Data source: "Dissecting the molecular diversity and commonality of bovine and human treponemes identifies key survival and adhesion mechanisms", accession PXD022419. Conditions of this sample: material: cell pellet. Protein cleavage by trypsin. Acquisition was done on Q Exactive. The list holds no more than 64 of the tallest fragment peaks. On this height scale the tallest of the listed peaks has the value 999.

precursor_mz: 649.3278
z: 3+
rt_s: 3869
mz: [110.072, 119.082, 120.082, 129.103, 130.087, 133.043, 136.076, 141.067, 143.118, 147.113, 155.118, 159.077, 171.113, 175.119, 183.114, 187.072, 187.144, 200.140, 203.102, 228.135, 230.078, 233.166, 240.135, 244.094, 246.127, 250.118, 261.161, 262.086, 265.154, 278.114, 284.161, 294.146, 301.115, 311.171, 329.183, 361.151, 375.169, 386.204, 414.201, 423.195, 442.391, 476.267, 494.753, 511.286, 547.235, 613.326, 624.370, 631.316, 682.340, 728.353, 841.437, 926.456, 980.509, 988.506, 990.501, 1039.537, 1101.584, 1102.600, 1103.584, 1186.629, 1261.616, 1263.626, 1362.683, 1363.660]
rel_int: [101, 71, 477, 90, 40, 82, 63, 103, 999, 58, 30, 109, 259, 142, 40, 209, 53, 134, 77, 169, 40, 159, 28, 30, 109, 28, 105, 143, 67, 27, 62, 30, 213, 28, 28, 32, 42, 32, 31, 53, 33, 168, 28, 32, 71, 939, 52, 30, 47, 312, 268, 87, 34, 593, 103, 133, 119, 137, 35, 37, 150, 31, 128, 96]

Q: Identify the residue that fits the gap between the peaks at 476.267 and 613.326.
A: The distance between the peaks is 137.059, which fits the residue mass of histidine (H), 137.059.

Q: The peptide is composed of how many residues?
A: 17 residues long.

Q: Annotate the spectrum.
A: a(2)+ (143.118) | y(5)+ (613.326) | y(8)+ (988.506) | imm F (120.082) | y(6)+ (728.353) | y(7)+ (841.437) | b(2)+ (171.113) | internal-GEN (301.115) | internal-GE (187.072) | b(3)+ (228.135) | y(4)+ (476.267) | internal-IF-CO (233.166) | y(10)+ (1261.616) | internal-TC(+57.02) (262.086) | y(1)+ (175.119) | a(3)+ (200.140) | y(9)+ (1101.584) | internal-GE-CO (159.077) | internal-IF (261.161) | imm H (110.072) | imm C(cam) (133.043) | internal-LTC(+57.02) (375.169) | internal-GENL (414.201) | internal-EN (244.094) | y(10)++ (631.316) | internal-NLT (329.183) | y(8)++ (494.753) | internal-NLT-H2O (311.171)

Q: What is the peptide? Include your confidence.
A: AVGENLTC(+57.02)IFIDHGLMR
Confidence: confident, 99%